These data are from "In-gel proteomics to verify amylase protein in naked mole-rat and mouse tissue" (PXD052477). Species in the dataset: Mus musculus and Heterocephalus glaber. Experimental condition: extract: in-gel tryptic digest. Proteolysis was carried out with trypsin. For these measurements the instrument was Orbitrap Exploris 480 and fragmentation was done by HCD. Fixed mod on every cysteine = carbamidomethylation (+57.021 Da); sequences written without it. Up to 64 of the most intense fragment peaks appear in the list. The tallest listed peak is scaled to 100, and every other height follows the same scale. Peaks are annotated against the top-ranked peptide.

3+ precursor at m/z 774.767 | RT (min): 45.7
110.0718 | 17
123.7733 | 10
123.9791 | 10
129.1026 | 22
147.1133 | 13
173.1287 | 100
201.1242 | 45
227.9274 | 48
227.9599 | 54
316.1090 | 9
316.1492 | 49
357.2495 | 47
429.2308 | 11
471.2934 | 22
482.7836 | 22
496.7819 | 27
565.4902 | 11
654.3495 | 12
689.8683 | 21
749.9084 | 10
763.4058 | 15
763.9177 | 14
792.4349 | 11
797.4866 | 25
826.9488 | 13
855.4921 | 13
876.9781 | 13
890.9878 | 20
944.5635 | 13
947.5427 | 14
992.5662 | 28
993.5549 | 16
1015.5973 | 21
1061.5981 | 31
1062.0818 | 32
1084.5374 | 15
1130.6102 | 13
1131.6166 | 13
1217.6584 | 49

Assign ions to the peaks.
110.0718 → imm H
129.1026 → y_1-H2O
147.1133 → y_1
173.1287 → a_2
201.1242 → b_2
316.1492 → b_3
357.2495 → y_3
429.2308 → b_4
471.2934 → y_4
496.7819 → b_9²⁺
654.3495 → b_12²⁺
689.8683 → b_13²⁺
763.4058 → b_14²⁺
797.4866 → y_7
826.9488 → y_15²⁺
855.4921 → b_8
876.9781 → b_16²⁺
890.9878 → y_16²⁺
944.5635 → y_8
947.5427 → y_17²⁺
992.5662 → b_9
1015.5973 → y_9
1061.5981 → y_19²⁺
1130.6102 → y_10
1131.6166 → y_10 13C
1217.6584 → y_11

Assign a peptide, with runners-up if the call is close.
TVDLLKGQHLSDAFVQVNPLK, confident